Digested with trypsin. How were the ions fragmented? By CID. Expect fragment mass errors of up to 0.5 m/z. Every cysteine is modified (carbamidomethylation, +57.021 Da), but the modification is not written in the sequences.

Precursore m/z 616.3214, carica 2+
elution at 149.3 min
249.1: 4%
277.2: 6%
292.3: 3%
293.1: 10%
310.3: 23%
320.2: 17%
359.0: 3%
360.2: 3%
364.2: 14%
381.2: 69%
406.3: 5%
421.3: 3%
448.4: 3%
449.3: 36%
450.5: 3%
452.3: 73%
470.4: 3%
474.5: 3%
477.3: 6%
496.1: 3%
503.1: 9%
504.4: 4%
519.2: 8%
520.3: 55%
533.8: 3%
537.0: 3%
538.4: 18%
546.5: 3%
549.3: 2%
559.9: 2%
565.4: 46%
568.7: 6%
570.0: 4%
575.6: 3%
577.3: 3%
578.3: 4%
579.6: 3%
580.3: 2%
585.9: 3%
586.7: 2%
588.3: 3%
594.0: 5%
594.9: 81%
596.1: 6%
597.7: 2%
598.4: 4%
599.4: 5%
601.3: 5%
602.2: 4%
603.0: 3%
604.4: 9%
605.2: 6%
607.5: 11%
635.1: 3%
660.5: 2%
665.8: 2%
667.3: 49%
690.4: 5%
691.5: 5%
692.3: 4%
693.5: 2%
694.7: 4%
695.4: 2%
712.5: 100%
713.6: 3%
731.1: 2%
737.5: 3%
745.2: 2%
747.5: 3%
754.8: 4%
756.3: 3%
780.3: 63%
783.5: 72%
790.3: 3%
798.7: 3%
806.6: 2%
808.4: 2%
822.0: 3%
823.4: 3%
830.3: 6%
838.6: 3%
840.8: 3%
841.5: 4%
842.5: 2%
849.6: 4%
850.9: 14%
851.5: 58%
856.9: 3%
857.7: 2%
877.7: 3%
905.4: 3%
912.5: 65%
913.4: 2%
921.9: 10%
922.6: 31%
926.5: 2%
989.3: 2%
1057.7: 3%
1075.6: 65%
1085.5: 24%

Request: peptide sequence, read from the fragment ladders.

For the precursor at m/z 616.3214 in charge state 2+, the neutral mass is 1230.628 Da.

The y series is read from the C-terminus and starts from water plus a proton (19.018):
y2 310.3: +291.3 = a mass that would fit C(+57.02) + M, or K/Q + Y
y3 381.2: +70.9 = A
y4 452.3: +71.1 = A
y5 565.4: +113.1 = L/I
y6 712.5: +147.1 = F
y7 783.5: +71.0 = A
y8 912.5: +129.0 = E
y9 1075.6: +163.1 = Y
Subtract the last y ion from the whole peptide (MH+): 156.0 = a mass that would fit R, or G + V

b fragments, read from the N-terminus, starting with one proton (1.007):
b2 320.2: +319.2 = a mass that would fit R + Y
b3 449.3: +129.1 = E
b4 520.3: +71.0 = A
b5 667.3: +147.0 = F
b6 780.3: +113.0 = L/I
b7 851.5: +71.2 = A
b8 922.6: +71.1 = A
b9 1085.5: +162.9 = Y
From: last b ion; to: whole peptide (MH+ - H2O); difference: 128.1 = K/Q

Sequence with mass gaps: [gap 156.0]YEAFLAAY(K/Q). I and L are not distinguished.

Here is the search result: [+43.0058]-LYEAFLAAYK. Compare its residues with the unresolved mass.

- [+43.0058]-L: calculated 156.090, observed 156.0
Total: 1230.628 Da calculated, 1230.628 Da from the precursor.

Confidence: 90%
Peak annotations:
- y2, 310.3
- y3, 381.2
- y4, 452.3
- y5, 565.4
- y6, 712.5
- y7, 783.5
- y8, 912.5
- y9, 1075.6
- y9^2+, 538.4
- b2, 320.2
- b3, 449.3
- b4, 520.3
- b5, 667.3
- b6, 780.3
- b7, 851.5
- b8, 922.6
- b9, 1085.5
- y2-NH3, 293.1
- y3-NH3, 364.2
- y6-NH3, 695.4
- a3, 421.3
- precursor-H2O^2+, 607.5
- b3 isotope, 450.5
- y6 isotope, 713.6
- y8 isotope, 913.4